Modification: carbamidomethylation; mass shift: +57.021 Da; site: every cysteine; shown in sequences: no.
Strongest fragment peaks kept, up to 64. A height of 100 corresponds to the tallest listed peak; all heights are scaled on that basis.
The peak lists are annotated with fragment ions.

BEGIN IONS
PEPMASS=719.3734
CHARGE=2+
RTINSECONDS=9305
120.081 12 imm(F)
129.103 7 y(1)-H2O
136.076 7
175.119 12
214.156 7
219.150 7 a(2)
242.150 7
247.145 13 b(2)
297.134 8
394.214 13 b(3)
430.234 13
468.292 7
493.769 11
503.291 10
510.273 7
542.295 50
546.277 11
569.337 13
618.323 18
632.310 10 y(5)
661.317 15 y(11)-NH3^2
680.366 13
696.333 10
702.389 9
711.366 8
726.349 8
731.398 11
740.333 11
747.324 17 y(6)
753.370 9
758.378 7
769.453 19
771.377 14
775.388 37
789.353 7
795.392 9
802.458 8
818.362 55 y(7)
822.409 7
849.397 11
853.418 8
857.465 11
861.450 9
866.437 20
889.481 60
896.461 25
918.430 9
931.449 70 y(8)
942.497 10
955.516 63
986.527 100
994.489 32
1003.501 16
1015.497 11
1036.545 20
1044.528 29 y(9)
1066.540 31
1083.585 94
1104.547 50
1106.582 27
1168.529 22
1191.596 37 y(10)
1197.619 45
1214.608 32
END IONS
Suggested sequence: VFFLIADNNQEK
Confidence in the match: 99%
Not ruled out: none close
Theoretical neutral mass: 1436.7300 Da | Precursor mass error: +1.6 ppm | Explained intensity: 21% | Bonds covered: 6 of 11 | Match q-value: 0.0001 | From protein: AtPH1 family protein (BN1205_074020, B9PKP3) | Residues: 92-103 | Residues the ladder does not order: V1-F2, N8-K12

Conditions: The study's record names Homo sapiens and Toxoplasma gondii RH. Experimental condition: strain: RH AP2XII-1 mAID / AP2XI-2 mAID; material: infected human foreskin fibroblast cells; genotype: AP2XII-1 and AP2XI-2 conditional double knockdown (auxin-inducible degron); treatment: indole-3-acetic acid (AP2 depletion); time: 48 h; medium: DMEM with 10% fetal bovine serum. The peptides result from digestion with trypsin. Note that the instrument was Q Exactive HF.